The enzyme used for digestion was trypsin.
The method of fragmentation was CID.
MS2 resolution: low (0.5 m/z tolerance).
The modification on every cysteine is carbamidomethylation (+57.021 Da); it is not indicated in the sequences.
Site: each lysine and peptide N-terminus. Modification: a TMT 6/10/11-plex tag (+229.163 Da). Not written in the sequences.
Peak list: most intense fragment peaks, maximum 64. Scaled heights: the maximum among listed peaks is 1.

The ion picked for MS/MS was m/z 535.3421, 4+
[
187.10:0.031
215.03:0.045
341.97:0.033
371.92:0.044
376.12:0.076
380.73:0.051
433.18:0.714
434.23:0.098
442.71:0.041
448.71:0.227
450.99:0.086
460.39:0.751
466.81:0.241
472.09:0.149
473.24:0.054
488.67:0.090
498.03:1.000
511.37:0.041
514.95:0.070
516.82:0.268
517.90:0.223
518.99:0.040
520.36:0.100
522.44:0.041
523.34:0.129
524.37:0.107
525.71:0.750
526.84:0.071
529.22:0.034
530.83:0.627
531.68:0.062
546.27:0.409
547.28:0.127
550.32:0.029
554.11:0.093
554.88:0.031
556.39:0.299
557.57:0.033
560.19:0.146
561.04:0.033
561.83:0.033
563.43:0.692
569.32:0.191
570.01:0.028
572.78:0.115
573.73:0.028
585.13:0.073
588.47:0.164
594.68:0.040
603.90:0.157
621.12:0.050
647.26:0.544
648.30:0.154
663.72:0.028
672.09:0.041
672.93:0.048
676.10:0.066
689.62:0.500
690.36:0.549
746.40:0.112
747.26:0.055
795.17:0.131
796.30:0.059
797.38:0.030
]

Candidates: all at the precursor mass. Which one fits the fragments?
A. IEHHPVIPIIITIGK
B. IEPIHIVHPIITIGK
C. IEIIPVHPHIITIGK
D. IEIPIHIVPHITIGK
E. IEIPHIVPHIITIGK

IEIPIHIVPHITIGK (D). Matched b and y ions per candidate: 16 for A, 21 for B, 22 for C, 25 for D and 21 for E.

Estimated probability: 0.99
Ion assignments: 376.12 = y1; 433.18 = y2; 434.23 = y2 13C; 448.71 = y10 3+; 460.39 = b10 3+; 466.81 = b6 2+; 472.09 = b2; 473.24 = b2 13C; 488.67 = y7-H2O 2+; 498.03 = y7 2+ or b11 3+; 523.34 = b7 2+; 529.22 = y3-NH3; 530.83 = precursor-H2O 4+; 546.27 = y3; 556.39 = y13 3+; 569.32 = b13 3+; 572.78 = b8 2+; 588.47 = b14 3+; 603.90 = y9 2+; 647.26 = y4; 648.30 = y4 13C; 690.36 = b10 2+; 746.40 = b11 2+